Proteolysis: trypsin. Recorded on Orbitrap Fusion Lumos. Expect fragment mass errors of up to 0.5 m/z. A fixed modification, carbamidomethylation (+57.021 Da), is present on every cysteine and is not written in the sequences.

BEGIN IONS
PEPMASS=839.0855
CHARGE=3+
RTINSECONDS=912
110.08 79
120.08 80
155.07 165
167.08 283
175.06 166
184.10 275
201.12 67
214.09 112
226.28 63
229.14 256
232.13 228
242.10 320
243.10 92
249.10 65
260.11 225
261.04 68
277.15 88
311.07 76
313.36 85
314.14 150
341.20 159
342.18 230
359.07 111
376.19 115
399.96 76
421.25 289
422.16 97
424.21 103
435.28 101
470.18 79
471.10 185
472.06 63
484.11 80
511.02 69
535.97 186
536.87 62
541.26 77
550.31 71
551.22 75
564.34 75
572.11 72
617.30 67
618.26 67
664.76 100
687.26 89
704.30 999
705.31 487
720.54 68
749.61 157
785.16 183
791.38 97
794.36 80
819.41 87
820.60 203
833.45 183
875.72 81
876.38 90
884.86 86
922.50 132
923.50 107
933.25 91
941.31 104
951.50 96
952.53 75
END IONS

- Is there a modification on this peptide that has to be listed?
  Modifications to report: none.

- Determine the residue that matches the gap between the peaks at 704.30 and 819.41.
  The gap is 115.11, which matches aspartate (D), residue mass 115.03.

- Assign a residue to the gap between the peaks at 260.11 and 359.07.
  Peak-to-peak difference 98.96; matches valine (V), residue mass 99.07.

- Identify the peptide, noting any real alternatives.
  QMVEFLQAAGLSLGHNDPADFVR (prob. 0.99)

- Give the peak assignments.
  110.08 imm. H, 120.08 imm. F, 175.06 y_1, 232.13 a_2, 242.10 b_2-H2O, 260.11 b_2, 341.20 b_3-H2O, 359.07 b_3, 421.25 y_3, 422.16 y_3 13C, 470.18 b_4-H2O, 471.10 b_4-NH3, 472.06 b_4-NH3 13C, 564.34 y_10^2, 617.30 b_5-H2O, 664.76 y_12^2, 687.26 y_6-NH3, 704.30 y_6, 705.31 y_6 13C, 749.61 y_14^2, 785.16 y_15^2, 819.41 y_7, 820.60 y_16^2, 876.38 b_7, 884.86 y_17^2, 933.25 y_8

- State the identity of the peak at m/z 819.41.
  m/z 819.41 represents y_7, namely the last 7 residues (DPADFVR), charge 1+.

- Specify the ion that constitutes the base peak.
  Ion: y_6. m/z: 704.30. Corresponds to the last 6 residues (PADFVR), charge 1+.